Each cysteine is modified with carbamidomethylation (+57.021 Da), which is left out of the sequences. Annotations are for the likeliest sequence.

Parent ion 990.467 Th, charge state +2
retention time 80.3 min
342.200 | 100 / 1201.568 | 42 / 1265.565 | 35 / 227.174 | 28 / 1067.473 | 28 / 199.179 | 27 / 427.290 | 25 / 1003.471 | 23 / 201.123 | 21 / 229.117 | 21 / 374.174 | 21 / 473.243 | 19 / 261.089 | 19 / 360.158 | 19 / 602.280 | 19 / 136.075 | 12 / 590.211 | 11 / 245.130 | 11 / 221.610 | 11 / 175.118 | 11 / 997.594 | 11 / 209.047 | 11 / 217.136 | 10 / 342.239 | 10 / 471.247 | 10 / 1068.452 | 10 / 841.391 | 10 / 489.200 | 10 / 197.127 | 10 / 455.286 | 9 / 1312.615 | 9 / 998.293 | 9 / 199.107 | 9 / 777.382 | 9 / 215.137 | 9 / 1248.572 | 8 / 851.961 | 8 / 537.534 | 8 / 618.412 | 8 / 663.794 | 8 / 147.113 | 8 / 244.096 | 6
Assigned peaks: y1 (147.113) | a2 (199.179) | b2 (227.174) | b3 (342.200) | int(DIM) (360.158) | int(IME) (374.174) | a4 (427.290) | b4 (455.286) | int(LDIM) (473.243) | int(DIME) (489.200) | int(PETM(+15.99)D) (590.211) | y7-64 (777.382) | y7 (841.391) | y9-64 (1003.471) | y9 (1067.473) | y11-64 (1201.568) | y11 (1265.565)
Proposed peptide: LLDIMEPTPETM(+15.99)DSLMK (weak); LLDIMEPTPETMDSLM(+15.99)K (weak)
The peaks do not settle the modification site.
Protein: Small ribosomal subunit protein uS10 (rpsJ, A0A0K2G9K4) | Residues: 74-90 | Organism: Nitrospira moscoviensis

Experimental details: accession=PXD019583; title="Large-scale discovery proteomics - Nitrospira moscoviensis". The origin of the sample is Nitrospira moscoviensis. Recorded for this sample: run type: fraction series; strain: M-1; genome: NZ_CP011801.1; material: cells; medium: NOB mineral salts medium with nitrite; setting: membrane bioreactor, steady state; extract: soluble protein fraction, high pH reversed-phase fractionated; fraction: high pH fraction 6. The proteins were cleaved with trypsin. MS/MS acquired on Q Exactive.